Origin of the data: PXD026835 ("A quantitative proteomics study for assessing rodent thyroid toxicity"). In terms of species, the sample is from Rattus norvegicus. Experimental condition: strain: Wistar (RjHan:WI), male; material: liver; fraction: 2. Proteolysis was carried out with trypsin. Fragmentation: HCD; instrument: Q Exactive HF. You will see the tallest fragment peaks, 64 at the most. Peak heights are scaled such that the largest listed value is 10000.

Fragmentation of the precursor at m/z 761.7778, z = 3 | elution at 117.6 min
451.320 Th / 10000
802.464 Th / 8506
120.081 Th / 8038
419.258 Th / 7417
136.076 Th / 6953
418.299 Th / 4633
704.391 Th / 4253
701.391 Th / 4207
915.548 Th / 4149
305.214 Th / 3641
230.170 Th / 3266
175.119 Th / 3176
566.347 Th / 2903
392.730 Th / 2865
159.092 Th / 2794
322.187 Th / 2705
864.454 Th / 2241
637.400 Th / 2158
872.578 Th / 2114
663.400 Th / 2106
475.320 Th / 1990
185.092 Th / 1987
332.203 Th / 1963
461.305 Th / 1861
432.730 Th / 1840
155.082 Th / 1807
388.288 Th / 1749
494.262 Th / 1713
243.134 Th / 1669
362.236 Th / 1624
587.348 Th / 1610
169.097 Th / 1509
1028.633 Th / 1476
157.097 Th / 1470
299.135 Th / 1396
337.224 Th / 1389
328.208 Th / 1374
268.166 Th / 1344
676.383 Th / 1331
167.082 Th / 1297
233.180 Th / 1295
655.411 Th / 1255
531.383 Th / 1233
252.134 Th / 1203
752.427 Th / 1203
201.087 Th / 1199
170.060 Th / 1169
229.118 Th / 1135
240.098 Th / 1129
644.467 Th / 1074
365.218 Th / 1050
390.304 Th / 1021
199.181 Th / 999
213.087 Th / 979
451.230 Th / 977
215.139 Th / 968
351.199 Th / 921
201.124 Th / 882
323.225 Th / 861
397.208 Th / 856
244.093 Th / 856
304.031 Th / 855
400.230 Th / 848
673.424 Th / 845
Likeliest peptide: [TMTpro]-GVQDVLEILK[TMTpro]EEFR
Estimated confidence: probable
Monoisotopic mass: 2282.3131 Da
Backbone bonds with an ion: 6 of 13
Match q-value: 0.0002
Precursor neutral mass: 2282.312 Da
Order not fixed by the main ion series: Q3-D4, V5-E11
Fragment ions: y1 (175.12), y2 (322.19), y3 (451.23), b1 (362.24), b2 (461.31), b4 (704.39), imm(F) (120.08), cleaved tag (305.21)
Looks chimeric with: [TMTpro]-IGPTELLIEMEDWK[TMTpro] [z=3] - y1 (451.32), b2 (475.32), y2 (637.40), b4 (673.42), y3 (752.43), b5 (802.46), b6 (915.55), b7 (1028.63)